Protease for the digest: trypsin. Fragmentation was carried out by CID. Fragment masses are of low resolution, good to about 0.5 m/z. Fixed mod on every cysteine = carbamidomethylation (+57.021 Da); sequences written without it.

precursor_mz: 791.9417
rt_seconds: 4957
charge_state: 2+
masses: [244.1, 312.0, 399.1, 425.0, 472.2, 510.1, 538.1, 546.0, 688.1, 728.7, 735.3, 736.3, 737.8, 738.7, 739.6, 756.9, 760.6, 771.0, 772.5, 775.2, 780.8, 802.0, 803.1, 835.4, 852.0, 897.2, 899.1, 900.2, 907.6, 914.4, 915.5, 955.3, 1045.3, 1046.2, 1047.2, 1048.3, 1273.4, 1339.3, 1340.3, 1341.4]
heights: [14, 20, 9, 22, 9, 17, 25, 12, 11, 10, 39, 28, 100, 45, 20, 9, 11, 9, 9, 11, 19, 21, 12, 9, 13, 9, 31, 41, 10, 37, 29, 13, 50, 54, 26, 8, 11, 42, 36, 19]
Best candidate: LPVDLPLFSEIDPK (secure, 99%)
Mods: none; Theoretical neutral mass: 1581.8654 Da; Precursor mass error: +2.2 ppm; Bonds covered: 8 of 13; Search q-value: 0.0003; Precursor neutral mass: 1581.869 Da; Residues the ladder does not order: P2-V3, P6-L7, S9-E10, I11-D12, P13-K14
Matched peaks: 244.1 (y2), 472.2 (y4), 688.1 (y6), 835.4 (y7), 1045.3 (y9), 1273.4 (y11), 735.3 (y13++), 425.0 (b4), 538.1 (b5), 1339.3 (b12), 510.1 (a5), 1340.3 (b12 M+1)